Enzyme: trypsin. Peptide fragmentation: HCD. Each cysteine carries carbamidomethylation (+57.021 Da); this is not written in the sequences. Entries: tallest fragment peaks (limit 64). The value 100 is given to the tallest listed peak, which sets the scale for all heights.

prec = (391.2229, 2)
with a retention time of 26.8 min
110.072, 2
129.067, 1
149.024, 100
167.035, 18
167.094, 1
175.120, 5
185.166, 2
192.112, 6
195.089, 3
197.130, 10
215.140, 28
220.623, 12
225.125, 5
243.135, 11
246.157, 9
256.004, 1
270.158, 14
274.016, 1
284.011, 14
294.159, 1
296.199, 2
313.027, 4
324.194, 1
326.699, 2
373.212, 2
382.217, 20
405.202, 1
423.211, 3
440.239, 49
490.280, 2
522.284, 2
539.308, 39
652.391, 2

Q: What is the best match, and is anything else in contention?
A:
* ELVGHAR (high, 99%)

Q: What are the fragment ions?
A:
H immonium	110.072
internal GH-CO	167.094
y1+	175.120
internal GH	195.089
a2+	215.140
y4++	220.623
b2-H2O+	225.125
b2+	243.135
y2+	246.157
y5++	270.158
internal VGH	294.159
b3-H2O+	324.194
y6++	326.699
precursor-H2O++	382.217
y4-NH3+	423.211
y4+	440.239
y5-NH3+	522.284
y5+	539.308
y6+	652.391

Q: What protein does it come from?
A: Coronin-2A (CORO2A, Q92828), residues 127 to 133.

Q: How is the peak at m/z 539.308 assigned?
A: The peak at m/z 539.308 is the ion y5+, which here means the last 5 residues (VGHAR), charge 1+.